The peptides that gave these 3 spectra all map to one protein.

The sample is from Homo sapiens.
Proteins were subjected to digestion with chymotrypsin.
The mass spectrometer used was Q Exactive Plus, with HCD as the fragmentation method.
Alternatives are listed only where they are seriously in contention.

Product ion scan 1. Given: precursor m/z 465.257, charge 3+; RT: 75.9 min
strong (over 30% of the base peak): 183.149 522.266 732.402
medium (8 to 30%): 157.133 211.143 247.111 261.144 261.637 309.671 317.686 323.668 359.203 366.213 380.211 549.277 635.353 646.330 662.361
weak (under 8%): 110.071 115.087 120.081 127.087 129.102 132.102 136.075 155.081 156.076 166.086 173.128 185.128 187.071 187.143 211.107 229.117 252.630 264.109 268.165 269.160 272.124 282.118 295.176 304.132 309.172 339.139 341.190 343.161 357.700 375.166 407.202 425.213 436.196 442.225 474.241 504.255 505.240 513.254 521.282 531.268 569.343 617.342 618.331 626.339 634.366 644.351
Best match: GSHGPLLPLPSRY, firm
Fragment matches:
m/z 425.213: y3
m/z 522.266: y4
m/z 261.637: y4++
m/z 635.353: y5
m/z 732.402: y6
m/z 282.118: b3
m/z 339.139: b4
m/z 436.196: b5
m/z 549.277: b6
m/z 662.361: b7
m/z 380.211: b8++
m/z 407.202: y3-H2O
m/z 504.255: y4-H2O
m/z 505.240: y4-NH3
m/z 252.630: y4-H2O++
m/z 617.342: y5-H2O
m/z 309.172: y5-H2O++
m/z 357.700: y6-H2O++
m/z 264.109: b3-H2O
m/z 531.268: b6-H2O
m/z 644.351: b7-H2O
m/z 521.282: a6
m/z 634.366: a7
m/z 127.087: int. GP-CO
m/z 155.081: int. GP
m/z 183.149: int. PL-CO
m/z 211.143: int. PL
m/z 268.165: int. GPL
m/z 341.190: int. PSR
m/z 110.071: H immonium
m/z 136.075: Y immonium

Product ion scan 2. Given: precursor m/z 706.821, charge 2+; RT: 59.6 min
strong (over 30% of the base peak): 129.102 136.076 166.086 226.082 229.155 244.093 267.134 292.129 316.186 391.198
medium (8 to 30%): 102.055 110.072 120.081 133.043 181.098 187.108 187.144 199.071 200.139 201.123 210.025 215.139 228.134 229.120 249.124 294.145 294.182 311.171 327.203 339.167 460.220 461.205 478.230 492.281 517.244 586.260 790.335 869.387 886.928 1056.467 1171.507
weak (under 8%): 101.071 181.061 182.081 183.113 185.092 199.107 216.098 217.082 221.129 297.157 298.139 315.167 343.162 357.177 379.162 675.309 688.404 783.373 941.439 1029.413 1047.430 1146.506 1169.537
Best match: ENIDSAKEC(cam)VTF, firm
Fragment matches:
m/z 166.086: y1
m/z 267.134: y2
m/z 783.373: y6
m/z 941.439: y8
m/z 1056.467: y9
m/z 244.093: b2
m/z 357.177: b3
m/z 1146.506: b10
m/z 249.124: y2-H2O
m/z 226.082: b2-H2O
m/z 339.167: b3-H2O
m/z 102.055: a1
m/z 216.098: a2
m/z 343.162: int. NID
m/z 517.244: int. KEC(cam)V
m/z 120.081: F immonium
m/z 133.043: C(cam) immonium

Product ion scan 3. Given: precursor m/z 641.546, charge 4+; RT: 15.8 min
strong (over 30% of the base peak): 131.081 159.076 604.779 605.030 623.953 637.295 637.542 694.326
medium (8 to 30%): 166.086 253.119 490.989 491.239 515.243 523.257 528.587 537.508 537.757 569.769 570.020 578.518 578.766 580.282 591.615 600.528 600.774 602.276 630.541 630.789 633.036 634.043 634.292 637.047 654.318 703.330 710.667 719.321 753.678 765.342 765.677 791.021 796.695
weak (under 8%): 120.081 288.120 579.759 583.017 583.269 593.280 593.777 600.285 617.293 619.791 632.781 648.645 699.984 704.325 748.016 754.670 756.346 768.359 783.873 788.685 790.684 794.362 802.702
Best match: SAEEGENRREATPRGGGDGGGGGRSF, firm
Fragment matches:
m/z 166.086: y1
m/z 253.119: y2
m/z 523.257: y5
m/z 580.282: y6
m/z 637.295: y7
m/z 694.326: y8
m/z 617.293: y14++
m/z 703.330: y16++
m/z 654.318: y20+++
m/z 569.769: y23++++
m/z 619.791: y25++++
m/z 159.076: b2
m/z 288.120: b3
m/z 515.243: b9++
m/z 579.759: b10++
m/z 528.587: b14+++
m/z 623.953: b18+++
m/z 699.984: b22+++
m/z 783.873: b14-NH3++
m/z 131.081: a2
m/z 637.047: p-H2O++++
m/z 120.081: F immonium
m/z 570.020: y23++++ isotope

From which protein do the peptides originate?
Heterogeneous nuclear ribonucleoprotein L-like (HNRNPLL, Q8WVV9).

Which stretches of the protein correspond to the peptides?
SAEEGENRREATPRGGGDGGGGGRSF (35-60), ENIDSAKECVTF (119-130), GSHGPLLPLPSRY (292-304).

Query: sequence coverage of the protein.
They account for 51 of the protein's 542 residues (9%).